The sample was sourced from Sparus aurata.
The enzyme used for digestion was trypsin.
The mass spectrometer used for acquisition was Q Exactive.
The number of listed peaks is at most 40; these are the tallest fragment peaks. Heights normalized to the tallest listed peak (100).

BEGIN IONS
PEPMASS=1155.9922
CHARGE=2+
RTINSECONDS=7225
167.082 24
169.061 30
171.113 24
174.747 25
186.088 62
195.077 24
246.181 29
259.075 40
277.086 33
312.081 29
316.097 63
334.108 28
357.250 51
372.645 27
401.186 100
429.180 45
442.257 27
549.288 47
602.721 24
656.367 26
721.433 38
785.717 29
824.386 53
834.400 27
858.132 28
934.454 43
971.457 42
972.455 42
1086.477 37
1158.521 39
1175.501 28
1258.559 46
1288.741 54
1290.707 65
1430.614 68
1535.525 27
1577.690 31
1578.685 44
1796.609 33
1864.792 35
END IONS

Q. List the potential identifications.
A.
1. EM(+15.99)GITDAFGDTADFSGMSSEVK: 99%

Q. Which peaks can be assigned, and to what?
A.
* 1430.614 = y14
* 316.097 = b3-18
* 824.386 = y8
* 549.288 = y5
* 1258.559 = y12
* 429.180 = b4-18
* 1578.685 = y15 isotope
* 972.455 = y9 isotope
* 971.457 = y9
* 259.075 = b2-18
* 1086.477 = y10
* 1864.792 = y18
* 277.086 = b2
* 1577.690 = y15
* 246.181 = y2
* 334.108 = b3

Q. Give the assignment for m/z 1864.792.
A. Identity of m/z 1864.792: y18 - the last 18 residues (TDAFGDTADFSGMSSEVK), charge 1+.

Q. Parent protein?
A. Serpin peptidase inhibitor, clade A (alpha-1 antiproteinase, antitrypsin), member 1 (SERPINA4, A0A671VHN9), residues 351 to 372 (shared; other genes: 1).

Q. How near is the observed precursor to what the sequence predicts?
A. Expected m/z 1155.9907; deviation +1.3 ppm.

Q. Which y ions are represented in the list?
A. y2, y5, y8, y9, y10, y12, y14, y15 and y18.